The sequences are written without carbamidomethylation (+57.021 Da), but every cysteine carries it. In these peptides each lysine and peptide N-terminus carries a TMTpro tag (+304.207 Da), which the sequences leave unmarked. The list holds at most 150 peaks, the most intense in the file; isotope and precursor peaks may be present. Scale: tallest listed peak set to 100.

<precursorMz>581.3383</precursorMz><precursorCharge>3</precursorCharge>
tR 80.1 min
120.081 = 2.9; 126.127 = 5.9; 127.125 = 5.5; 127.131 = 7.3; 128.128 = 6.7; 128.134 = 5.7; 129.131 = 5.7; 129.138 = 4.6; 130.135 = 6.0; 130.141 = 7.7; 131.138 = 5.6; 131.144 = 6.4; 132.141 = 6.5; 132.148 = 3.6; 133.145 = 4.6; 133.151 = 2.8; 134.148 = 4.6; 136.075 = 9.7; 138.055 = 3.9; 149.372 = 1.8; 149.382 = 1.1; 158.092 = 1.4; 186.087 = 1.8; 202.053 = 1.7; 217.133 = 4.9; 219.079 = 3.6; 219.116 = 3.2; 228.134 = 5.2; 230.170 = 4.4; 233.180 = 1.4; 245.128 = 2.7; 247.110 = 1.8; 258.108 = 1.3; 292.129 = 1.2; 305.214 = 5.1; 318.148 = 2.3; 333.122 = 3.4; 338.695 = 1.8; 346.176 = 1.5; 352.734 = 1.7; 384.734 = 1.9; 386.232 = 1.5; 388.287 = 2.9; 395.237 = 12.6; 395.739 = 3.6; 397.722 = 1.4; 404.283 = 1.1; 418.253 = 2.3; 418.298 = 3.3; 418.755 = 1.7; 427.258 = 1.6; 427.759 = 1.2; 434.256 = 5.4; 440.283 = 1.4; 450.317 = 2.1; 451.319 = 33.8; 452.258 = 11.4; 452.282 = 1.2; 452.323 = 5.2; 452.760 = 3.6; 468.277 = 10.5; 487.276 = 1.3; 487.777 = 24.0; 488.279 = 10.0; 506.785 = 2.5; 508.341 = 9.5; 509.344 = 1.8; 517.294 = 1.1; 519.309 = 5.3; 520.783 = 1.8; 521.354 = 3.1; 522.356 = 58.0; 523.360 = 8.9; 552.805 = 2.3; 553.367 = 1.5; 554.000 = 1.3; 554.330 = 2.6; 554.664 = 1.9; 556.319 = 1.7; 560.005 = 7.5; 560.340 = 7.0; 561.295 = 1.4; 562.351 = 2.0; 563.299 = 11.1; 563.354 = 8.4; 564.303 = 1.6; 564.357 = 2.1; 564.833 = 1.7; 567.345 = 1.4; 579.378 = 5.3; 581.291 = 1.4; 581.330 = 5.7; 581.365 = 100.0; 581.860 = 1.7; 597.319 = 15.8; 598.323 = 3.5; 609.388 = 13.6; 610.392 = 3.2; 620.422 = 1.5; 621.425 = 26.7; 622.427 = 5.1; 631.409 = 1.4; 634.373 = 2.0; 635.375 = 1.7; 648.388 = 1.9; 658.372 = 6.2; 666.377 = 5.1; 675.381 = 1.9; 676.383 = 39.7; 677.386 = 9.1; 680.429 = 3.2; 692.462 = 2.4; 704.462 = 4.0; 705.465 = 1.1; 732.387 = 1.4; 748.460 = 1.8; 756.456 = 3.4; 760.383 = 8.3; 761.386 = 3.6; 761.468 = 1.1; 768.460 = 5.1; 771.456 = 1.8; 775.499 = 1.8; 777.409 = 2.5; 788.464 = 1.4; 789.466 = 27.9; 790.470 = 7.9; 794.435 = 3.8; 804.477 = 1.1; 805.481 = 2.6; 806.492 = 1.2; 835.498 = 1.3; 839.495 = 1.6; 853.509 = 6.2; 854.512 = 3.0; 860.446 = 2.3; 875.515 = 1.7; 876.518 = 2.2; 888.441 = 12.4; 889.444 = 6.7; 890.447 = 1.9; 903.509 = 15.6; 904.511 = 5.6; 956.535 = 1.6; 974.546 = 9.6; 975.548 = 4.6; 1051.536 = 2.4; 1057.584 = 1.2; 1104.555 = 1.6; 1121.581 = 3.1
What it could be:
1) EELLNAM(ox)VAK - secure
Modifications: oxidation on M7
Theoretical neutral mass: 1740.9941 Da
Precursor error: -0.6 ppm
Share of listed intensity explained: 51%
Cleavages seen: 9 of 9
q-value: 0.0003
From protein: Coronin-7 (CORO7, P57737)
Protein's organism: Homo sapiens
Stretches of unproven order: none
Marked peaks: 126.13 [reporter]; 127.13 [reporter]; 127.13 [reporter]; 128.13 [reporter]; 128.13 [reporter]; 129.13 [reporter]; 129.14 [reporter]; 130.14 [reporter]; 130.14 [reporter]; 131.14 [reporter]; 131.14 [reporter]; 132.14 [reporter]; 132.15 [reporter]; 133.15 [reporter]; 133.15 [reporter]; 134.15 [reporter]; 158.09 [int(NA-CO)]; 186.09 [int(NA)]; 219.08 [int(AM(ox))]; 219.12 [int(M(ox)V-CO)]; 228.13 [int(LN)]; 247.11 [int(M(ox)V)]; 305.21 [tag ion]; 318.15 [int(AM(ox)V)]; 333.12 [int(NAM(ox))]; 352.73 [y4-CH4SO 2+]; 384.73 [y4 2+]; 434.26 [b1]; 451.32 [y1]; 452.32 [y1 M+1]; 522.36 [y2]; 523.36 [y2 M+1]; 560.01 [p-CH4SO 3+]; 560.34 [p-CH4SO 3+ M+1]; 563.30 [b2]; 564.30 [b2 M+1]; 621.43 [y3]; 622.43 [y3 M+1]; 648.39 [a3]; 658.37 [b3-H2O]; 676.38 [b3]; 677.39 [b3 M+1]; 704.46 [y4-CH4SO]; 705.47 [y4-CH4SO M+1]; 761.47 [a4]; 768.46 [y4]; 771.46 [b4-H2O]; 775.50 [y5-CH4SO]; 789.47 [b4]; 790.47 [b4 M+1]; 839.50 [y5]; 875.52 [a5]; 903.51 [b5]; 904.51 [b5 M+1]; 956.54 [b6-H2O]; 974.55 [b6]; 975.55 [b6 M+1]; 1057.58 [b7-CH4SO]; 1104.56 [b7-NH3]; 1121.58 [b7]

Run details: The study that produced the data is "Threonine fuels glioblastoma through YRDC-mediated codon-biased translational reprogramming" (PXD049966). Origin (species): Homo sapiens. Sample details: strain: GSC456; material: glioblastoma stem cells; health: glioblastoma; fraction: 04. Proteins were digested with trypsin. Run on Orbitrap Fusion Lumos, fragmented with HCD.